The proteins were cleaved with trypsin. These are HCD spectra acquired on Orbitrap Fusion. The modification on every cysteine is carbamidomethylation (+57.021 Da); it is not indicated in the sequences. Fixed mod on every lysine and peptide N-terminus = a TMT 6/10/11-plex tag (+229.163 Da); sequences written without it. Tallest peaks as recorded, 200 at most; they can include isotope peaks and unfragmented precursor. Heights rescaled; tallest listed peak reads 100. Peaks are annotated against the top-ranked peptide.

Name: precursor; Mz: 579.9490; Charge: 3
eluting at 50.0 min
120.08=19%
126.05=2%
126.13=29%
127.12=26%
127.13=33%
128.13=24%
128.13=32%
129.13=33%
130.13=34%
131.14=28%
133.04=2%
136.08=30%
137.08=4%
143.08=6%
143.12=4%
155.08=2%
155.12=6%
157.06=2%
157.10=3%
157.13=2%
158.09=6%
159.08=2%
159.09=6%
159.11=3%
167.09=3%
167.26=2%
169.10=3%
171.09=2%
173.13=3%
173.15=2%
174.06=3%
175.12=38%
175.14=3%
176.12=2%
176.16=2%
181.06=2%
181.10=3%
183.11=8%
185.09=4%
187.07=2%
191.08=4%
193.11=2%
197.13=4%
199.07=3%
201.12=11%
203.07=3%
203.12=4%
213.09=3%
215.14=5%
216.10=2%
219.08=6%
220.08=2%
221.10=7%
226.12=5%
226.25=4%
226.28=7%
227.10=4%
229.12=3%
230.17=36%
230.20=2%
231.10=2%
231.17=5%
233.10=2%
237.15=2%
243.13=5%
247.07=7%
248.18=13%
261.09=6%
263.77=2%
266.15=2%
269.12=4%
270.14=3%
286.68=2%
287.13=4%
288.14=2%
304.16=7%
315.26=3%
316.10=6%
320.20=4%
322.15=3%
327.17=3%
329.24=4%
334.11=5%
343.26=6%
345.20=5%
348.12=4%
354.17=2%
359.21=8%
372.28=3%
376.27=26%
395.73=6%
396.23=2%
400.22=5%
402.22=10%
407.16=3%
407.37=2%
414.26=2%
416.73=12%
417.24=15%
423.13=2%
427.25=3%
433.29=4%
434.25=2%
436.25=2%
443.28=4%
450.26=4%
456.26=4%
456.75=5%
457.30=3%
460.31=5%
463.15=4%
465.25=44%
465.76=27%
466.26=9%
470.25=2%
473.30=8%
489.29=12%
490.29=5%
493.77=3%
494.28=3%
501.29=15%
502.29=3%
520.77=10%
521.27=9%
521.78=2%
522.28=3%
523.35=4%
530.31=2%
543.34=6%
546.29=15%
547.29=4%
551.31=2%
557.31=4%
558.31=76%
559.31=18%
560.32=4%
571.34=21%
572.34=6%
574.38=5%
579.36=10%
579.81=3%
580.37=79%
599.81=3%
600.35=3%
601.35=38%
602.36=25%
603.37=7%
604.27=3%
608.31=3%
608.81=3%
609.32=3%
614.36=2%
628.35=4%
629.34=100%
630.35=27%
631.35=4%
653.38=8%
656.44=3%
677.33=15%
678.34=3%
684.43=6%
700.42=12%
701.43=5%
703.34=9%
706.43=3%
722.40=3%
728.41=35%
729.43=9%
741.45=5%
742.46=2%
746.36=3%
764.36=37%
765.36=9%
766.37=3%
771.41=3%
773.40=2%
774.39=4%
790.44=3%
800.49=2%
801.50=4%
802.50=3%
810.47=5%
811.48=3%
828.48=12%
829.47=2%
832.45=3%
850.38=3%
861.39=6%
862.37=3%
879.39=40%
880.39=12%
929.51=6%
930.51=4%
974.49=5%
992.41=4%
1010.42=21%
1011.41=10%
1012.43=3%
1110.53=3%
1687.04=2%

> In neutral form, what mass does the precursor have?
A neutral mass of 1736.825 Da follows from (m/z − 1.00728) × 3.

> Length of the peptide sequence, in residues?
14 residues in total.

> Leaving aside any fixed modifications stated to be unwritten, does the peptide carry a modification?
No reportable modification.

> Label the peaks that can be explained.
[(175.12, "y1"), (304.16, "y2"), (417.24, "y3"), (546.29, "y4"), (677.33, "y5"), (764.36, "y6"), (879.39, "y7"), (1010.42, "y8"), (345.20, "b1"), (402.22, "b2"), (501.29, "b3"), (558.31, "b4"), (629.34, "b5"), (728.41, "b6"), (158.09, "y1-17"), (287.13, "y2-17"), (400.22, "y3-17"), (992.41, "y8-18"), (530.31, "a4"), (601.35, "a5"), (700.42, "a6"), (157.10, "int GV"), (191.08, "int SM-28"), (203.07, "int DS"), (215.14, "int EL-28"), (219.08, "int SM"), (233.10, "int ME-28"), (243.13, "int EL"), (247.07, "int MD"), (261.09, "int ME"), (316.10, "int MDS-18"), (334.11, "int MDS"), (348.12, "int SME"), (463.15, "int DSME"), (230.17, "intact tag"), (126.13, "reporter"), (127.12, "reporter"), (127.13, "reporter"), (128.13, "reporter"), (128.13, "reporter"), (129.13, "reporter"), (130.13, "reporter"), (131.14, "reporter"), (176.12, "y1 13C"), (231.17, "intact tag 13C"), (502.29, "b3 13C"), (547.29, "y4 13C"), (559.31, "b4 13C"), (560.32, "b4 13C2"), (630.35, "b5 13C"), (631.35, "b5 13C2"), (701.43, "a6 13C"), (765.36, "y6 13C"), (766.37, "y6 13C2"), (880.39, "y7 13C"), (1011.41, "y8 13C")]

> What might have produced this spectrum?
DGVGAVMDSMELER
Conf.: confident
Alternative assignments: none

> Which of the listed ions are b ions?
b1, b2, b3, b4, b5 and b6.

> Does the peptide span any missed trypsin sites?
Missed sites: 0.